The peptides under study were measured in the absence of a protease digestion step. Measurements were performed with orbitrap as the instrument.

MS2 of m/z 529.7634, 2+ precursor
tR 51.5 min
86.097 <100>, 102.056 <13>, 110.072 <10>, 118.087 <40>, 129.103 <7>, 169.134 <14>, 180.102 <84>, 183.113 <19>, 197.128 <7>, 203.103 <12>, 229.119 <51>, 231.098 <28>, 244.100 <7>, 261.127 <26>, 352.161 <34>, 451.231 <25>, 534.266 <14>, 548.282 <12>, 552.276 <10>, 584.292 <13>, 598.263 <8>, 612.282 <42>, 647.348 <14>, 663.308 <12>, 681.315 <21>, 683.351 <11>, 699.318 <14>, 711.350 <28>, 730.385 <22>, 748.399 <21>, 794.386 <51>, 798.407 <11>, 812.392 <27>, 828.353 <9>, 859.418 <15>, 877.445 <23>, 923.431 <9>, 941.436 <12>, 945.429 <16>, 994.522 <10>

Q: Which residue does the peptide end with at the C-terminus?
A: Valine, V.

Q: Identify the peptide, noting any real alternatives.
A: LM(+15.99)VDHVTEV (prob. 0.99)

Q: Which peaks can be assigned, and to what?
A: imm. L/I 86.10; imm. E 102.06; imm. H 110.07; y1 118.09; b2-CH4SO 197.13; int(TE-CO) 203.10; y2-H2O 229.12; int(TE) 231.10; b2 261.13; int(VDH) 352.16; int(VDHV) 451.23; b5-CH4SO 548.28; b5 612.28; b6-CH4SO 647.35; y6-H2O 681.32; a6 683.35; y6 699.32; b6 711.35; b7-CH4SO 748.40; b7-H2O 794.39; y7 798.41; b7 812.39; b8-CH4SO 877.45; b8-H2O 923.43; b8 941.44; y8 945.43

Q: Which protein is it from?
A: Steroid receptor RNA activator 1 (SRA1, Q9HD15), residues 171 to 179.

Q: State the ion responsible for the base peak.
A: The annotation at m/z 86.097 is imm. L/I, which stands for the immonium ion of leucine or isoleucine.